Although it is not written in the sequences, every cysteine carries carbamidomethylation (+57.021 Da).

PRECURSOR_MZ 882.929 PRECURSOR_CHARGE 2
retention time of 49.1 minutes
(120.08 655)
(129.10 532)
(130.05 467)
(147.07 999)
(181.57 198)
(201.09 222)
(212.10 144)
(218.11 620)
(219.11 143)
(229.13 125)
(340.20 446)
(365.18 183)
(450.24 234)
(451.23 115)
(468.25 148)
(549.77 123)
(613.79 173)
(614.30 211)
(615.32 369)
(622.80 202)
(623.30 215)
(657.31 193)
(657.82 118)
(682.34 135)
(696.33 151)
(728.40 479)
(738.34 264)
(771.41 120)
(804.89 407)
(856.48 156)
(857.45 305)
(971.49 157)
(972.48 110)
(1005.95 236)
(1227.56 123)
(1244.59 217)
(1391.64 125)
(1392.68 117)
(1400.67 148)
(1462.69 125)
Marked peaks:
y1 +Q	147.07
y2 +A	218.11
y3 +F	365.18
y15(2+)	804.89
b8	771.41
b14	1400.67
y1-NH3	130.05
y2-NH3	201.09
a2	129.10
PGG internal	212.10
FA internal	219.11
PGGK internal	340.20
PGGKQ internal	468.25
PGGKQF internal	615.32
immonium F	120.08
Proposed sequence: GVPGGKQFIENGSEFAQ
Match confidence: good, 90%
PTMs: none
Molecular formula: C78H117N21O26
Theoretical neutral mass: 1763.8479 Da
Backbone bonds with an ion: 5 of 16
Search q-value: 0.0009
From protein: Extracellular glycoprotein lacritin (LACRT, Q9GZZ8)
Position in protein: 109-125
Organism: Homo sapiens
Residues whose order the peaks leave open: G1-V2, P3-F8, I9-E14

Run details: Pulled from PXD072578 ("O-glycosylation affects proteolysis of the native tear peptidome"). Origin (species): Homo sapiens. Recorded for this sample: material: tear fluid; extract: endogenous peptides (10 kDa filtrate). Prep note: protease digestion skipped. MS instrument: Orbitrap Eclipse | fragmentation: HCD.